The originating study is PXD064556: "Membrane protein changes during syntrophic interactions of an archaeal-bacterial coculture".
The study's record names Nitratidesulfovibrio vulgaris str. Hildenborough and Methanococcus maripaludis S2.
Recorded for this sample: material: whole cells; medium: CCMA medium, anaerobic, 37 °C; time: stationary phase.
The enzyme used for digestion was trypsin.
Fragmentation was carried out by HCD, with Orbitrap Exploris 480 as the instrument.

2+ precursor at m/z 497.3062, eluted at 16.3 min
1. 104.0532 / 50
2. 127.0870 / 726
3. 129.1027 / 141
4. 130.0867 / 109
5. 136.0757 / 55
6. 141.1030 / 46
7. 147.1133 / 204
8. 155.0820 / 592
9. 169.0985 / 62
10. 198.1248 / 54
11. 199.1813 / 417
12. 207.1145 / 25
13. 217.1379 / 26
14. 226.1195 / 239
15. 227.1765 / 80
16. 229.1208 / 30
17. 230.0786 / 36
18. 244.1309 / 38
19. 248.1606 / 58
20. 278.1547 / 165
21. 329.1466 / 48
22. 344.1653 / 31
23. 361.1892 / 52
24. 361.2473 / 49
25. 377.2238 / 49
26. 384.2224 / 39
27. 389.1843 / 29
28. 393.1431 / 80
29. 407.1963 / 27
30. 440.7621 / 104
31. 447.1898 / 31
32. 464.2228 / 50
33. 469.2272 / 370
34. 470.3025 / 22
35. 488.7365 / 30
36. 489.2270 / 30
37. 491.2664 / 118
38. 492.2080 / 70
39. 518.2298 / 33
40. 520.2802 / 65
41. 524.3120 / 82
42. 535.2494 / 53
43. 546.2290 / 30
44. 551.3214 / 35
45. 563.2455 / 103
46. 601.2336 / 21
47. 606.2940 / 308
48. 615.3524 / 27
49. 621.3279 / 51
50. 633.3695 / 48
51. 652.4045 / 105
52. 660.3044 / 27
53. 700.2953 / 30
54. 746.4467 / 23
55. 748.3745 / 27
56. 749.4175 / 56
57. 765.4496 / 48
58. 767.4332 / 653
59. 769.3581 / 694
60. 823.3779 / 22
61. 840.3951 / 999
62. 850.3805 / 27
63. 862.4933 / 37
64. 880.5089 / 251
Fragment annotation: 147.11 y1 +K, 248.16 y2 +T, 361.25 y3 +L, 524.31 y4 +Y, 652.40 y5 +K, 767.43 y6 +D, 384.22 y6²⁺, 880.51 y7 +I, 440.76 y7²⁺, 227.18 b2 +LI, 470.30 b4 +DK, 633.37 b5 +Y, 746.45 b6 +L, 129.10 y1-H2O, 130.09 y1-NH3, 749.42 y6-H2O, 862.49 y7-H2O, 615.35 b5-H2O, 199.18 a2, 407.20 DKY internal, 520.28 IDKY internal, 136.08 imm Y
Possible sequences:
1) LIDKYLTK (99%)
Mods: none
Formula: C47H80N10O13
Theoretical neutral mass: 992.5906 Da
Precursor error: +7.3 ppm
Share of listed intensity explained: 32%
Bond coverage: 7 of 7
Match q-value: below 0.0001
Source protein: ATP synthase subunit b (atpF, Q72E00)
Location: 165-172
Species: Nitratidesulfovibrio vulgaris
Observed mass: 992.598 Da
Residues the ladder does not order: none